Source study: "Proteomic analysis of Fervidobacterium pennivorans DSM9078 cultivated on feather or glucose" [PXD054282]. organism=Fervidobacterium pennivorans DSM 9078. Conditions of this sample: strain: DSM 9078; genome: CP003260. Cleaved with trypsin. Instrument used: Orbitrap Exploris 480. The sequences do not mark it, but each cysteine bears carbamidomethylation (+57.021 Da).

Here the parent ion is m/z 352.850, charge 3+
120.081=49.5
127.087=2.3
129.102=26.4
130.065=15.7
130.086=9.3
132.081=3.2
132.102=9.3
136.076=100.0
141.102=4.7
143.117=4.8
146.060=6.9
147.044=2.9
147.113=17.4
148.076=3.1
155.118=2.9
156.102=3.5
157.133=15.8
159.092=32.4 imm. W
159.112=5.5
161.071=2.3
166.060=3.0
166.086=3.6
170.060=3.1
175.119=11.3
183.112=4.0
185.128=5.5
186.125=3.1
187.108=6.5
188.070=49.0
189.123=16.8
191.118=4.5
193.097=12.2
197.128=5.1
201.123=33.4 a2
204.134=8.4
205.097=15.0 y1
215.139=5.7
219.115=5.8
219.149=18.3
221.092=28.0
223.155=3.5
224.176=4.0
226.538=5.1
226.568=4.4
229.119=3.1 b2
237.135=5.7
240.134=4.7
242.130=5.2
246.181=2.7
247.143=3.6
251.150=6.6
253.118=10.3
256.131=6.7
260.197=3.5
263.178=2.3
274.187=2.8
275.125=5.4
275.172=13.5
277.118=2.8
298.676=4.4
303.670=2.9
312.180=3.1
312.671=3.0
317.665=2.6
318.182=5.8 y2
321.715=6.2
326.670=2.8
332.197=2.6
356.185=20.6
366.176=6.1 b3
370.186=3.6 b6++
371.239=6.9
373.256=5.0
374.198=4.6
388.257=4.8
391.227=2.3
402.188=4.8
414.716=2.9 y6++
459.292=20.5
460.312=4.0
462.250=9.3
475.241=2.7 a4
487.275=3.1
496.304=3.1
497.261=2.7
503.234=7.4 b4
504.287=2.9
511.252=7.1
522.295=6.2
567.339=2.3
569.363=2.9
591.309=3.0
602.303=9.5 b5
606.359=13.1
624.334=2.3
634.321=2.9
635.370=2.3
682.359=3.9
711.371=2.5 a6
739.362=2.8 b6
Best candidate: DIHHVHIW, favoured
Measured neutral mass: 1055.528 Da